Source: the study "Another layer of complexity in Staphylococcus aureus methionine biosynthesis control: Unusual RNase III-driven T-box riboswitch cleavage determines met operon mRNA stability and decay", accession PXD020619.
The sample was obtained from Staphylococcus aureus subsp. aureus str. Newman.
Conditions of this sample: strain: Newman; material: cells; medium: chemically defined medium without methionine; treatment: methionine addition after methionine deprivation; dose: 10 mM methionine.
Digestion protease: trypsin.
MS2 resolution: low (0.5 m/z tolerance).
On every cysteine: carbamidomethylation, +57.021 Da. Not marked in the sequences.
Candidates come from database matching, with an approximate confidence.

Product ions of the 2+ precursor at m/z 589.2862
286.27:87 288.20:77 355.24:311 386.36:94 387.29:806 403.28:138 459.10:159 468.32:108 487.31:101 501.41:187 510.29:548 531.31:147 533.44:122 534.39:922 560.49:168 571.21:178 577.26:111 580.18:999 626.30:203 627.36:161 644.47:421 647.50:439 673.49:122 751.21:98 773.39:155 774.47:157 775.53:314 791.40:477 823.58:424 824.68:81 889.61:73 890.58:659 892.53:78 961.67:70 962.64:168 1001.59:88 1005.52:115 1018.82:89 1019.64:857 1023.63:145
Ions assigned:
- 286.27: y2 +MK[Label:13C(6)15N(2)]
- 387.29: y3 +T
- 534.39: y4 +F
- 647.50: y5 +L
- 775.53: y6 +Q
- 890.58: y7 +D
- 1019.64: y8 +E
- 510.29: y8 2+
- 288.20: b3 +SAE
- 403.28: b4 +D
- 531.31: b5 +Q
- 644.47: b6 +L
- 791.40: b7 +F
- 892.53: b8 +T
- 1023.63: b9 +M
- 1001.59: y8-H2O
- 501.41: y8-H2O 2+
- 626.30: b6-H2O
- 773.39: b7-H2O
- 774.47: b7-NH3
- 1005.52: b9-H2O
- 580.18: precursor-H2O 2+
Best match: SAEDQLFTMK[Label:13C(6)15N(2)]
Estimated confidence: 99%
Other possibilities: n/a
PTMs: a heavy SILAC label on K10; Precursor mass error: +0.2 ppm; Share of listed intensity explained: 75%; Backbone bonds with an ion: 8 of 9; Protein's organism: Staphylococcus aureus; Neutral mass: 1176.558 Da